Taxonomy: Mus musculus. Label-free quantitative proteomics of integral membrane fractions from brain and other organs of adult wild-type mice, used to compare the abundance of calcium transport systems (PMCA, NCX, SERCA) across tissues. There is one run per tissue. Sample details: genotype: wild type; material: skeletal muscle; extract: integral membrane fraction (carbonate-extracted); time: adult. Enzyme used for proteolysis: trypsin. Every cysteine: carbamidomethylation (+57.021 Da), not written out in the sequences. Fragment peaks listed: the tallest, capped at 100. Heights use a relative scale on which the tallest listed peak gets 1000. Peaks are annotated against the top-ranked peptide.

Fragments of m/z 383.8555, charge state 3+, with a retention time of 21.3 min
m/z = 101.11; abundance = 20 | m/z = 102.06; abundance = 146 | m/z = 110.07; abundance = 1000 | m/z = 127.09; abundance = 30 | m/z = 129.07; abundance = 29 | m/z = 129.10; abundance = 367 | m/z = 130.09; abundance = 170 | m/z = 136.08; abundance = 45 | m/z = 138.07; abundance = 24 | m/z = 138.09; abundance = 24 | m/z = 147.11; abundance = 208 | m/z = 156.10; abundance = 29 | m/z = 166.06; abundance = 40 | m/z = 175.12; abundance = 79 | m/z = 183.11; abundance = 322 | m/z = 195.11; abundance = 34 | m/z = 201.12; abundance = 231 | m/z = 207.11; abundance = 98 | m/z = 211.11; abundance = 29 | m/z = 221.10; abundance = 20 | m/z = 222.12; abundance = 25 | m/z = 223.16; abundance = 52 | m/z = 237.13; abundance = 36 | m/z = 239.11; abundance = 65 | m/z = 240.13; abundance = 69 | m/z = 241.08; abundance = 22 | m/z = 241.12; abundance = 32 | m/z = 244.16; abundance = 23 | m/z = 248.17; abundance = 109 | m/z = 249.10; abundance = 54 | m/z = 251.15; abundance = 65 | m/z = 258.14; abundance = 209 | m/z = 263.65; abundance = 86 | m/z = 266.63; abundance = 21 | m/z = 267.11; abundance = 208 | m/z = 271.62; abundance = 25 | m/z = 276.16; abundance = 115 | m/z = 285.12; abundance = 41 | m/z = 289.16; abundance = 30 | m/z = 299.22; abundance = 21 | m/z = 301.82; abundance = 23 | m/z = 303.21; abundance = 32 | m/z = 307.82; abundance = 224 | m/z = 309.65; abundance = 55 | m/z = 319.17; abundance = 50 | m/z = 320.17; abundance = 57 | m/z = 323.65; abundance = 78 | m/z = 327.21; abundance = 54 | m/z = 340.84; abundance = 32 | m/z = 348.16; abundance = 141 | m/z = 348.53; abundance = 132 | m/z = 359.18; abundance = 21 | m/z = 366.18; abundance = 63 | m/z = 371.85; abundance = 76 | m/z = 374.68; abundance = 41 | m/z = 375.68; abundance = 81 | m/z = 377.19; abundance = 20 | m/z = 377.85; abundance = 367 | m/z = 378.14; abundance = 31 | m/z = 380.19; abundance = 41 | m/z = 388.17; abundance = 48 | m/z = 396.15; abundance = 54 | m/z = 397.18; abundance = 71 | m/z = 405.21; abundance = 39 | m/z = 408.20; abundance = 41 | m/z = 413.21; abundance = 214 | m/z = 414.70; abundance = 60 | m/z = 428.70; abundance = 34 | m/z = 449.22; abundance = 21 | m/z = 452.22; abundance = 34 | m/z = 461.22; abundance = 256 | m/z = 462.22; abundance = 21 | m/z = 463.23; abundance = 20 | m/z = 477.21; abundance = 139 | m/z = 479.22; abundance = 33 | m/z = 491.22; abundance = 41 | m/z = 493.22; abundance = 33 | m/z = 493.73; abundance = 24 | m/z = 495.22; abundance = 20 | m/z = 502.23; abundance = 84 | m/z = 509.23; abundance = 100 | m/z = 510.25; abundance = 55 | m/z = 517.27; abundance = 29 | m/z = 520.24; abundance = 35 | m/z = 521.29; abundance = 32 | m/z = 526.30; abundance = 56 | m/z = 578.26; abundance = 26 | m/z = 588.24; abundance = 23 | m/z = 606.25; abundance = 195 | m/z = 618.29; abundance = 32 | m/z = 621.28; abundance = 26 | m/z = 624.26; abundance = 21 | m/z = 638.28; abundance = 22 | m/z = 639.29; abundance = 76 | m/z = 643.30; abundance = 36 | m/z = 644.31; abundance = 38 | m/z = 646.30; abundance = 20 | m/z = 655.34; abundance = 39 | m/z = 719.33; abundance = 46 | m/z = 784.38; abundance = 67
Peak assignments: 101.11 = immonium K | 102.06 = a1 | 110.07 = immonium H | 129.10 = y1-H2O | 130.09 = y1-NH3 | 147.11 = y1 | 201.12 = a2 | 207.11 = y3 2+ | 211.11 = b2-H2O | 223.16 = internal LH-CO | 237.13 = internal VH | 239.11 = internal HE-CO | 249.10 = internal HE-H2O | 251.15 = internal LH | 258.14 = y2-H2O | 263.65 = y4 2+ | 267.11 = internal HE | 276.16 = y2 | 307.82 = y7 3+ | 319.17 = y5-H2O 2+ | 340.84 = y8 3+ | 348.16 = b3-H2O | 366.18 = b3 | 377.85 = parent-H2O 3+ | 378.14 = internal HEE-H2O | 380.19 = internal ELH | 396.15 = internal HEE | 413.21 = y3 | 428.70 = b7-H2O 2+ | 452.22 = y7-H2O 2+ | 461.22 = y7 2+ | 477.21 = b4-H2O | 493.22 = b8-H2O 2+ | 495.22 = b4 | 502.23 = b8 2+ | 509.23 = internal HEEL | 526.30 = y4 | 606.25 = b5-H2O | 624.26 = b5 | 655.34 = y5 | 719.33 = b6-H2O | 784.38 = y6
Best hit: EVHEELHEK, probability 99%
PTMs: none
Molecular formula: C49H76N14O18
Theoretical neutral mass: 1148.5462 Da
Precursor error: -1.3 ppm
Explained intensity: 68%
Backbone bonds with an ion: 8 of 8
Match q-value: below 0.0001
Observed mass: 1148.545 Da
Residues the ladder does not order: none